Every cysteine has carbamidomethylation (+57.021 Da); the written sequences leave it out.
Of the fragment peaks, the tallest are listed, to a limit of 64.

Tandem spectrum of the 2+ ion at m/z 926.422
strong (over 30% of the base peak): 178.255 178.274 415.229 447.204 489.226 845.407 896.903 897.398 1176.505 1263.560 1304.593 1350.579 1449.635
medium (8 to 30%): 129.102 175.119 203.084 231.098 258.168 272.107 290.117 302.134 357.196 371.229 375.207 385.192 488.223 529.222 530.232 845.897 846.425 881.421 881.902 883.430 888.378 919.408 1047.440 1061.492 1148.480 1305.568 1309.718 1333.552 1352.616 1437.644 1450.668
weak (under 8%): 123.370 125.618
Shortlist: {"AMSLVSSDSEGEQNELR": "99%"}
Mods: none; Molecular formula: C73H122N22O32S; Monoisotopic mass: 1850.8316 Da; From protein: Inositol 1,4,5-trisphosphate-gated calcium channel ITPR1 (Itpr1, P11881); Taxon: Mus musculus; Precursor neutral mass: 1850.829 Da; Order not shown by the fragments: A1-M2, S9-E10, G11-L16
Fragment matches:
175.119	y1
203.084	b2
272.107	b3-H2O
290.117	b3
385.192	b4-H2O
845.407	y7
881.902	y16-H2O^2+
1061.492	y9
1176.505	y10
1263.560	y11
1333.552	y12-NH3
1350.579	y12
1449.635	y13

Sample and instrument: The sample was obtained from Mus musculus. Recorded for this sample: material: kidney; time: adult; extract: 80S ribosome (monosome) proteins. Proteolysis was carried out with trypsin. The instrument was Orbitrap Fusion Lumos, and the fragmentation method was HCD.